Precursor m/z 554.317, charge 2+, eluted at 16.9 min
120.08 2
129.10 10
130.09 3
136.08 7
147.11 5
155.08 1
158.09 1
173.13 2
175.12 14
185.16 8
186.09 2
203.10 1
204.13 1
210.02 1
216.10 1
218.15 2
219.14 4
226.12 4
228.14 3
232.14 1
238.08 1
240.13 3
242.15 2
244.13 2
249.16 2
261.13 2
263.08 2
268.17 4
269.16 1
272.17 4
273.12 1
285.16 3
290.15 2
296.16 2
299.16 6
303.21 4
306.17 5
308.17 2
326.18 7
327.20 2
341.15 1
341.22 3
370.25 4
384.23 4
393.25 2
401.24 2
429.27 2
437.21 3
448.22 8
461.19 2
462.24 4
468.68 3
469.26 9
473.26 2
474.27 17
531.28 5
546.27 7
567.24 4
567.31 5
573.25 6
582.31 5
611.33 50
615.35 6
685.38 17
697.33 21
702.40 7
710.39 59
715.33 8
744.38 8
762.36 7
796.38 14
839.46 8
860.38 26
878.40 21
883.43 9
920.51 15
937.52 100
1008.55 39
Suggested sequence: VAGGIVHALDR - very strong, 99%
Theoretical neutral mass: 1106.6196 Da | Matched intensity: 48% | Backbone bonds with an ion: 9 of 10 | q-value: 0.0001 | Source protein: Coatomer subunit alpha (CHLRE_13g565850v5, A0A2K3CZA0) | Protein positions: 576-586 | Organism: Chlamydomonas reinhardtii | Precursor neutral mass: 1106.619 Da
Matched peaks:
m/z 175.12: y1
m/z 290.15: y2
m/z 474.27: y4
m/z 611.33: y5
m/z 306.17: y5^2
m/z 710.39: y6
m/z 937.52: y9
m/z 469.26: y9^2
m/z 1008.55: y10
m/z 228.14: b3
m/z 285.16: b4
m/z 158.09: y1-NH3
m/z 273.12: y2-NH3
m/z 186.09: int. AGG
m/z 308.17: int. VHA
m/z 327.20: int. GGIV
m/z 437.21: int. HALD

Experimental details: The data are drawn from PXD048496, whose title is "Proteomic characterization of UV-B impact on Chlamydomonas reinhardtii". This one is from Chlamydomonas reinhardtii. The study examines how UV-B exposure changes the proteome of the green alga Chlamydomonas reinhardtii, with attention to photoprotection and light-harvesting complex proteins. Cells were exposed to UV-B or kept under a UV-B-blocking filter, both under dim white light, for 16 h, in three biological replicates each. Recorded for this sample: material: cells, membrane-enriched pellet; treatment: UV-B; time: 16 h; medium: High Salt Medium. Peptides were produced with trypsin as the protease. Instrument for these spectra: Q Exactive HF.